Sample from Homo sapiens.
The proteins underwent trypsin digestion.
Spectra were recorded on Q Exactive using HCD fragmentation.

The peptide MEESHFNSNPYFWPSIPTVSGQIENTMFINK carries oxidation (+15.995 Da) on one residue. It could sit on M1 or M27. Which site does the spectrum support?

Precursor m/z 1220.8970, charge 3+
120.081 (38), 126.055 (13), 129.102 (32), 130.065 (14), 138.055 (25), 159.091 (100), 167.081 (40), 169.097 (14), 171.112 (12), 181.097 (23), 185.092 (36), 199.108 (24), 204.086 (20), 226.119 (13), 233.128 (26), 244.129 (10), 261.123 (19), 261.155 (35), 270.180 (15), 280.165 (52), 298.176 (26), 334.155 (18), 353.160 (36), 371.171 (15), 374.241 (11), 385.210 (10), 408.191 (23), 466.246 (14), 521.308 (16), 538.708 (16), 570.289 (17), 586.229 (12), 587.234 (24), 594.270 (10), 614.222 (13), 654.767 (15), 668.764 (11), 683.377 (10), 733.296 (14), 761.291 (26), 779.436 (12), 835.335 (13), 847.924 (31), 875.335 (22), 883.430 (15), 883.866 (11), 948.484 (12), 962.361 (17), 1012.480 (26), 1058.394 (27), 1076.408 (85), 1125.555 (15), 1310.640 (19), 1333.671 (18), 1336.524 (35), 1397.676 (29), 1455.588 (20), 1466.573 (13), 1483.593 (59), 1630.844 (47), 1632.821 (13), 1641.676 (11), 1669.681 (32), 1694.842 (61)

The modification is placed on M27, which gives MEESHFNSNPYFWPSIPTVSGQIENTM(ox)FINK. b9+ at 1076.408, b12+ at 1483.593 and y15+ at 1694.842: consistent with M27, not with M1.

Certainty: near certain, 99%
Ions assigned:
ion	m/z
Imm-F	120.081
y1-H2O+	129.102
Imm-W	159.091
int(PS-H2O)	167.081
int(PT-CO)	171.112
int(PT-H2O)	181.097
int(PS)	185.092
int(PT)	199.108
int(PY-CO)	233.128
y2-NH3+	244.129
int(PY)	261.123
y2+	261.155
int(PSI-H2O)	280.165
int(PSI)	298.176
int(FW)	334.155
int(WPS-H2O)	353.160
int(WPS)	371.171
y3+	374.241
int(PTVS)	385.210
int(PYF)	408.191
y4+	521.308
b9++	538.708
int(PTVSGQ)	570.289
a5+	586.229
b10++	587.234
int(PYFW)	594.270
b5+	614.222
b11++	668.764
b12-H2O++	733.296
b6+	761.291
b13++	835.335
y15++	847.924
b7+	875.335
y7+	883.430
b14++	883.866
y8-CH4SO+	948.484
b8+	962.361
y8+	1012.480
b9-H2O+	1058.394
b9+	1076.408
y9+	1125.555
y11+	1310.640
y12-CH4SO+	1333.671
b11+	1336.524
y12+	1397.676
b12-NH3+	1466.573
b12+	1483.593
y15-CH4SO+	1630.844
a13+	1641.676
b13+	1669.681
y15+	1694.842